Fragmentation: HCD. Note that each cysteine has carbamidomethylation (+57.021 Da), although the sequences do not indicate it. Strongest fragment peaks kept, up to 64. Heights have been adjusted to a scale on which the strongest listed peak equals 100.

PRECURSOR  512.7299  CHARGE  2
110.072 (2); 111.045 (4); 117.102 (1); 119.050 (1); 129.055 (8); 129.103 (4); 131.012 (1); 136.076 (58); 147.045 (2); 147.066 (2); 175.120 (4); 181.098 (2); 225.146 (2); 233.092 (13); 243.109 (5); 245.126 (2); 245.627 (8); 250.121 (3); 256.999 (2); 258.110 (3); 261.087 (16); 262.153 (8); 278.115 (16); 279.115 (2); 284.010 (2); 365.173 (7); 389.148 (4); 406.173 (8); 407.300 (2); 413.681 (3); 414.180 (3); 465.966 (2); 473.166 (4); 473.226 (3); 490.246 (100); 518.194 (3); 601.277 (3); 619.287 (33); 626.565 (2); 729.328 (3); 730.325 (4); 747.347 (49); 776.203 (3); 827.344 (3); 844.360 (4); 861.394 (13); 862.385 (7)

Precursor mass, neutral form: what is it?
By the relation M = (m/z − 1.00728) × 2, M is 1023.445 Da.

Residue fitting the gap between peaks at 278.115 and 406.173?
The two peaks differ by 128.058; this matches glutamine (Q), residue mass 128.059.

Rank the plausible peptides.
  YNQEPMSR | 99%

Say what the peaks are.
imm Y 136.08 | y(1) 175.12 | int(NQ) 243.11 | y(2)-NH3 245.13 | y(4)(2+) 245.63 | a(2) 250.12 | int(QE) 258.11 | b(2)-NH3 261.09 | y(2) 262.15 | b(2) 278.12 | y(6)-H2O(2+) 365.17 | b(3)-NH3 389.15 | b(3) 406.17 | y(4)-NH3 473.23 | y(4) 490.25 | b(4)-NH3 518.19 | y(5)-H2O 601.28 | y(5) 619.29 | y(6)-NH3 730.33 | y(6) 747.35 | y(7)-NH3 844.36 | y(7) 861.39

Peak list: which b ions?
b2 and b3.